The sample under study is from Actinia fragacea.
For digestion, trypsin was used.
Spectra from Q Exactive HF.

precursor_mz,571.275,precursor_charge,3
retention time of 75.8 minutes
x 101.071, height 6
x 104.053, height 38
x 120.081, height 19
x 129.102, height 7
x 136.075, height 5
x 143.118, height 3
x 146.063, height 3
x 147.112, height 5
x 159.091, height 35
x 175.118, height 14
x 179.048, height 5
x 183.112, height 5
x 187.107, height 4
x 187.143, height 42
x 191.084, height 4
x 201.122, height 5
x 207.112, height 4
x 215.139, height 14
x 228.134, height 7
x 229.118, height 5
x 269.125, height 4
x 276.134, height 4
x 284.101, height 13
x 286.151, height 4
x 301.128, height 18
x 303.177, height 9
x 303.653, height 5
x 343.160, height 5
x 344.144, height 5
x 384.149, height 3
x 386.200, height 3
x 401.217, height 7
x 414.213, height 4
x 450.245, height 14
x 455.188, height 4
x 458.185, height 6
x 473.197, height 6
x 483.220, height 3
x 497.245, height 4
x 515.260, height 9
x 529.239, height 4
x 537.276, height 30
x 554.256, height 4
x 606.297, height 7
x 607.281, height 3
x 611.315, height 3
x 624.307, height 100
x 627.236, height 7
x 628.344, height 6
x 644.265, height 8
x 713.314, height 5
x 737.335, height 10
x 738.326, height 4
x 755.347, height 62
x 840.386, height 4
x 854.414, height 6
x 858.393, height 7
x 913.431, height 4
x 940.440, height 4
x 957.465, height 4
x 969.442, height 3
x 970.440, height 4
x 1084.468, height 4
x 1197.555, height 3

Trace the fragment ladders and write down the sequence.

Precursor m/z 571.275, charge 3+, neutral mass 1710.803 Da.

y ladder as read from the C-terminus, with water plus a proton (19.018) as the base:
y1 175.118: +156.100 = R
y2 303.177: +128.059 = Q
y3 450.245: +147.068 = F
y4 537.276: +87.031 = S
y5 624.307: +87.031 = S
y6 755.347: +131.040 = M
y7 854.414: +99.067 = V
y8 969.442: +115.028 = D
y9 1084.468: +115.026 = D
y10 1197.555: +113.087 = L/I
Beyond the last y ion, up to the whole peptide (MH+): 514.26 = a gap of unknown composition

From a start of one proton (1.007), the b ions read from the N-terminal end:
b2 215.139: +214.132 = possibly L/I + T (order not shown)
b3 401.217: +186.078 = W
b4 515.260: +114.043 = N
b5 628.344: +113.084 = L/I
b7 858.393: +230.049 = maybe D + D
b8 957.465: +99.072 = V

So far the sequence reads <214.132>WNLDDVMSSFQR, with masses in place of the unread parts. Each L may be isoleucine.

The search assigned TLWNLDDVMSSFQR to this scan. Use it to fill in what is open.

The gap of 214.132 is TL, calculated 214.132.
The peptide's calculated mass is 1710.804 Da.

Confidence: secure
Annotated peaks: y5 = 624.31 | y6 = 755.35 | a2 = 187.14 | M immonium = 104.05 | W immonium = 159.09 | y4 = 537.28 | F immonium = 120.08 | internal WN = 301.13 | b2 = 215.14 | y1 = 175.12 | y3 = 450.25 | y6-H2O = 737.34 | y2 = 303.18 | b4 = 515.26 | b3 = 401.22 | internal NL = 228.13 | b7 = 858.39 | y5-H2O = 606.30 | b5 = 628.34 | internal NLDD = 458.19 | y7 = 854.41 | Q immonium = 101.07 | internal LD = 229.12 | internal LD-CO = 201.12 | internal NLD = 343.16 | internal LDD = 344.14 | y5-H2O^2+ = 303.65 | y2-NH3 = 286.15 | y9 = 1084.47 | internal LWN = 414.21 | internal WNLD = 529.24 | internal FQ = 276.13 | y6-NH3 = 738.33 | b8-NH3 = 940.44 | y8 iso1 = 970.44 | b7-H2O = 840.39 | b8 = 957.47 | b4-H2O = 497.25 | y10 = 1197.56 | y5-NH3 = 607.28 | y8 = 969.44 | b5-NH3 = 611.32